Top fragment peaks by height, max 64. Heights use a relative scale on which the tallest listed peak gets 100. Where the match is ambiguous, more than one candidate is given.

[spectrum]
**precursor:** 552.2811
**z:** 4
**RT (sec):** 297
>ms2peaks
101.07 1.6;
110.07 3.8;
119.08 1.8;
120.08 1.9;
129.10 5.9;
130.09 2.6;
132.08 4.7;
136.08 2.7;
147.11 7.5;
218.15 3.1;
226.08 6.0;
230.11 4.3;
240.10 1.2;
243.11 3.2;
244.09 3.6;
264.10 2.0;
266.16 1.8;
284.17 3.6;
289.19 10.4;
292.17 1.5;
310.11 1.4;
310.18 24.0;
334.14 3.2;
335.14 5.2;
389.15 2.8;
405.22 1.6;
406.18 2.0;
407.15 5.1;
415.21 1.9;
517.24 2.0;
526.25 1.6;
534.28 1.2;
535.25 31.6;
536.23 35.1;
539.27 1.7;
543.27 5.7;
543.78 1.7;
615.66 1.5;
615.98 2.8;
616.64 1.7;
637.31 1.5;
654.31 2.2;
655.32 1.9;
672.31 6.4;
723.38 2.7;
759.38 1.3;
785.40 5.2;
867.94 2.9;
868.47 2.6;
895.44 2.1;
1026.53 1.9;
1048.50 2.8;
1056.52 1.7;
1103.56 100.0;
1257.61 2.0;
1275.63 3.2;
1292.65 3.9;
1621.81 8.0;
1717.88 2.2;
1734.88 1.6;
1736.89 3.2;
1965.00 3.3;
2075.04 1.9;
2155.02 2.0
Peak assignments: 147.11 is y1; 284.17 is y2; 415.21 is y3; 543.27 is y4; 672.31 is y5; 785.40 is y6; 1026.53 is y8; 1292.65 is y10; 1621.81 is y13; 1734.88 is y14; 867.94 is y14++; 243.11 is b2; 129.10 is y1-H2O; 130.09 is y1-NH3; 266.16 is y2-H2O; 526.25 is y4-NH3; 654.31 is y5-H2O; 895.44 is y7-H2O; 1717.88 is y14-NH3; 2075.04 is y17-NH3; 226.08 is b2-NH3; 759.38 is b13-NH3++; 389.15 is internal EQM; 101.07 is imm(Q); 110.07 is imm(H)
Candidates:
1. NQTQLSNKHELQLEQMHK, probability 0.99
Modified residues: none
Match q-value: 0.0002
Neutral mass: 2205.095 Da

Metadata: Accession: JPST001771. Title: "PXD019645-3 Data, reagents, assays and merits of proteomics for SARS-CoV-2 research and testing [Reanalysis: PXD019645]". Sample conditions: material: cells. Protein cleavage by trypsin. Measured on Orbitrap Fusion Lumos.